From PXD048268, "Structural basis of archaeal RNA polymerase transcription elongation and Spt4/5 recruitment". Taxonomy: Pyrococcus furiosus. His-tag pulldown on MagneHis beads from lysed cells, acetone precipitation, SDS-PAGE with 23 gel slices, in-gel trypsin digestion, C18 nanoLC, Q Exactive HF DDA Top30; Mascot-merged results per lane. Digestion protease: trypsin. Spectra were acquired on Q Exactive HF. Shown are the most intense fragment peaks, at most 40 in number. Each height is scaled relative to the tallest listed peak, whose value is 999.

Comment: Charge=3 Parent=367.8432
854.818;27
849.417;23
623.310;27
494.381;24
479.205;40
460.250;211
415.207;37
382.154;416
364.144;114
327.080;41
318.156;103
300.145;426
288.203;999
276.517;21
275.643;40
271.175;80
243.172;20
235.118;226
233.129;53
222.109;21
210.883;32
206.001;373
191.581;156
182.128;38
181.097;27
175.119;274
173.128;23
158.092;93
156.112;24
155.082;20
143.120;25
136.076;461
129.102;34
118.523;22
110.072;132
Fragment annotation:
ion	m/z
y1	175.119
y2	288.203
y4	460.250
y5	623.310
b2	235.118
b3	382.154
b3^2	191.581
b4	479.205
y1-NH3	158.092
y2-NH3	271.175
b3-CH4SO	318.156
b3-H2O	364.144
b4-CH4SO	415.207
Imm-H	110.072
Imm-Y	136.076
Proposed peptide: HPM(+15.99)PYGDLR
Estimated confidence: secure
Theoretical neutral mass: 1100.5073 Da
Precursor mass error: +0.4 ppm
Share of listed intensity explained: 72%
From protein: CobW/HypB/UreG nucleotide-binding domain-containing protein (PF0547, Q8U3C3)
Taxon: Pyrococcus furiosus
Observed mass: 1100.508 Da